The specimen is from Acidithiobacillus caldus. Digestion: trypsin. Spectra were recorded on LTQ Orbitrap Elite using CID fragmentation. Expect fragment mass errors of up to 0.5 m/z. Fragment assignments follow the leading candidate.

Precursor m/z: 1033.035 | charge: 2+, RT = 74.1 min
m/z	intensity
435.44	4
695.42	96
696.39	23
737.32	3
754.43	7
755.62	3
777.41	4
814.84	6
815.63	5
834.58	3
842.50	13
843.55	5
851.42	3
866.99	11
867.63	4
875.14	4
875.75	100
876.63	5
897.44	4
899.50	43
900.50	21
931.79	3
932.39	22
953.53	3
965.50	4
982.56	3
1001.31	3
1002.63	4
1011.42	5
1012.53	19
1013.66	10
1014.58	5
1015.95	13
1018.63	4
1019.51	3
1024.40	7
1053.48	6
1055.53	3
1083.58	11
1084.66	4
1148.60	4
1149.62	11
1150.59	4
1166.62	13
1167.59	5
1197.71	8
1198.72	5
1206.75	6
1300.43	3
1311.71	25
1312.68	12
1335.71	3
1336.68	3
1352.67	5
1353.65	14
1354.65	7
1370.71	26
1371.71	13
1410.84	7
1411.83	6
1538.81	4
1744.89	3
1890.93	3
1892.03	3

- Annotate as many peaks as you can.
  435.44 y(3) +LFR; 695.42 y(5) +PY; 842.50 y(6) +F; 899.50 y(7) +G; 1012.53 y(8) +L; 1083.58 y(9) +A; 1197.71 y(10) +N; 1311.71 y(11) +N; 1410.84 y(12) +V; 1538.81 y(13) +Q; 875.75 y(15)++ +PN; 932.39 y(16)++ +L; 754.43 b(7); 982.56 b(9) +NN; 1053.48 b(10) +A; 1166.62 b(11) +L; 1370.71 b(13) +GF; 1890.93 b(17); 737.32 b(7)-NH3; 851.42 b(8)-NH3; 965.50 b(9)-NH3; 1148.60 b(11)-H2O; 1149.62 b(11)-NH3; 1206.75 b(12)-NH3; 1352.67 b(13)-H2O; 1353.65 b(13)-NH3; 696.39 y(5) isotope; 755.62 b(7) isotope; 843.55 y(6) isotope; 900.50 y(7) isotope; 1013.66 y(8) isotope; 1084.66 y(9) isotope; 1150.59 b(11)-NH3 isotope; 1167.59 b(11) isotope; 1198.72 y(10) isotope; 1312.68 y(11) isotope; 1354.65 b(13)-NH3 isotope; 1371.71 b(13) isotope; 1411.83 y(12) isotope; 1892.03 b(17) isotope

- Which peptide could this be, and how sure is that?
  {"SDLPNQVNNALGFPYLFR": "very strong"}

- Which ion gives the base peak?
  The identity of the m/z 875.75 peak is y(15)++: the last 15 residues (PNQVNNALGFPYLFR), charge 2+.

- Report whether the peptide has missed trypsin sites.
  The peptide contains none.

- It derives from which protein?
  Malate dehydrogenase (BAE27_12750, A0A1E7YKA2), residues 317 to 334.

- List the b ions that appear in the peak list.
  b7, b9, b10, b11, b13 and b17.